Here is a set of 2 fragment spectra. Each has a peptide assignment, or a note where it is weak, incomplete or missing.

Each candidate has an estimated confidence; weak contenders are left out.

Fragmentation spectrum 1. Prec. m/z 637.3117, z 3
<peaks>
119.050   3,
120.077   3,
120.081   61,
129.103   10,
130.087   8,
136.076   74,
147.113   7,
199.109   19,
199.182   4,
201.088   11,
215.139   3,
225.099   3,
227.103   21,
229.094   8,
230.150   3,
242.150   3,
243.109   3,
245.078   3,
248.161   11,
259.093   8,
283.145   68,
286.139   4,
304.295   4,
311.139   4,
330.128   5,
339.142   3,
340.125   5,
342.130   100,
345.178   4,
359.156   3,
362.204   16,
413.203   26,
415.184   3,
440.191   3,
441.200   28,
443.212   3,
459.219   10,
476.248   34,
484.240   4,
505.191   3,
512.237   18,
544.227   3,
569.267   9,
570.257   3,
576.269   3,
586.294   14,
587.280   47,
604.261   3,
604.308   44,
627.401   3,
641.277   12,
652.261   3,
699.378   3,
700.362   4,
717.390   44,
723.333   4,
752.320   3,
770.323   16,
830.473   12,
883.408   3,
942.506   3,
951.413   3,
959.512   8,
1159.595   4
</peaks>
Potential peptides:
  FYPEDVAEELIQNNTK, almost certain, 99%
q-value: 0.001
Identified fragments:
  120.081 immonium F
  129.103 y1-H2O
  130.087 y1-NH3
  136.076 immonium Y
  147.113 y1
  199.109 PE-CO internal
  201.088 AE internal
  227.103 PE internal
  229.094 NN internal
  230.150 y2-H2O
  242.150 IQ internal
  243.109 QN internal
  245.078 ED internal
  248.161 y2
  259.093 EE internal
  283.145 a2
  286.139 DVA internal
  311.139 b2
  330.128 AEE internal
  342.130 PED internal
  345.178 y3-NH3
  362.204 y3
  415.184 EDVA internal
  441.200 PEDV internal
  443.212 AEEL internal
  459.219 y4-NH3
  476.248 y4
  505.191 YPED internal
  512.237 PEDVA internal
  586.294 y5-H2O
  587.280 y5-NH3
  604.308 y5
  641.277 PEDVAE internal
  652.261 b5
  699.378 y6-H2O
  700.362 y6-NH3
  717.390 y6
  830.473 y7
  951.413 b8
  959.512 y8
  1159.595 y10

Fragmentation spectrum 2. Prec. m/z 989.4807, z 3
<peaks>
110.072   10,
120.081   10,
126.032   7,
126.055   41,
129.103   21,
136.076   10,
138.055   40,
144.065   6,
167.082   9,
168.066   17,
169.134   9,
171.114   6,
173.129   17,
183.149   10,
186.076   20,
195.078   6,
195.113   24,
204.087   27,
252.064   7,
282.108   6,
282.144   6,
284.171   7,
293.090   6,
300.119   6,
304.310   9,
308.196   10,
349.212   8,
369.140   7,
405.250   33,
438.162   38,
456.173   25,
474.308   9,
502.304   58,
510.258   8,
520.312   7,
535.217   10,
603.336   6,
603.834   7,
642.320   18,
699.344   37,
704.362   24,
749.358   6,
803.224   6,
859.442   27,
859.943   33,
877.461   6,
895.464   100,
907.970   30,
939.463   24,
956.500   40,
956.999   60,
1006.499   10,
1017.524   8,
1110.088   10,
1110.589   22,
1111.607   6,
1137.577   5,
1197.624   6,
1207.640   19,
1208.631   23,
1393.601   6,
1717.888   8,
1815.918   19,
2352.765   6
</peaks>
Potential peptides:
  SSPDS(ph)PPPPLPPPPSLDALEPVGPSSSHK, about even, 40%
  SS(ph)PDSPPPPLPPPPSLDALEPVGPSSSHK, less likely, 35%
  S(ph)SPDSPPPPLPPPPSLDALEPVGPSSSHK, less likely, 15%
These differ only in where the modification sits.
Identified fragments (top candidate):
  110.072 immonium H
  129.103 y1-H2O
  282.108 SPD-H2O internal
  282.144 PPS internal
  284.171 y2
  300.119 SPD internal
  308.196 PPL internal
  369.140 b4-H2O
  405.250 PPPL internal
  456.173 b5-H3PO4
  502.304 PPPPL internal
  510.258 PPSLD internal
  642.320 y6
  699.344 y7
  859.442 y17 2+
  859.943 y17 2+ isotope
  877.461 y9-H2O
  895.464 y9
  907.970 y18 2+
  956.500 y19 2+
  956.999 y19 2+ isotope
  1006.499 y10-H2O
  1110.088 y22 2+
  1110.589 y22 2+ isotope
  1208.631 y12
  1717.888 y17

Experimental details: In terms of species, the sample is from Exaiptasia diaphana. Recorded for this sample: material: whole anemones; extract: TiO2 phosphopeptide enrichment after high pH fractionation. Enzyme: trypsin. Ion dissociation was performed by HCD.